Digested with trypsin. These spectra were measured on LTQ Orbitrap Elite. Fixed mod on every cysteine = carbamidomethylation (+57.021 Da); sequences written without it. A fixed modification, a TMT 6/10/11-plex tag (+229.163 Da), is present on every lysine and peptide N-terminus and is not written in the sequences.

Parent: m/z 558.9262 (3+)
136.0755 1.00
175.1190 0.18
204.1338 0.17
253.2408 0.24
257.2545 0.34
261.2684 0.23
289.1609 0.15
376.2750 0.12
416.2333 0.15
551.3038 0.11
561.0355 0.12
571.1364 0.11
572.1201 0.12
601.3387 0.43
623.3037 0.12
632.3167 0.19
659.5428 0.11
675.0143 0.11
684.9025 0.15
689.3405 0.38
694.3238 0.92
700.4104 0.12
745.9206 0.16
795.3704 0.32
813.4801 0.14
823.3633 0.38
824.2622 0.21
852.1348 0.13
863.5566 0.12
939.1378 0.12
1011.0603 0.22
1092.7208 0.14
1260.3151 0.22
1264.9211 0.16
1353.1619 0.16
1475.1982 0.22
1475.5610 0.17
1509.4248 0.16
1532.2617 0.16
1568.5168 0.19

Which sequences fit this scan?
ADYDEYGPSICR
Chance of being right: 0.99

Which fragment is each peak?
175.1190: y1
632.3167: y5
689.3405: y6
416.2333: b2
694.3238: b4
823.3633: b5
551.3038: a3
795.3704: a5
136.0755: Y immonium

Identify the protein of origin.
Actin-related protein 3 (MGAL_10B075823, A0A8B6HDJ4), residues 405 to 416 (shared; other genes: 1).

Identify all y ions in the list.
y1, y5 and y6.

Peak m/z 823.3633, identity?
mz=823.3633; ion=b5; description=the first 5 residues (ADYDE), charge 1+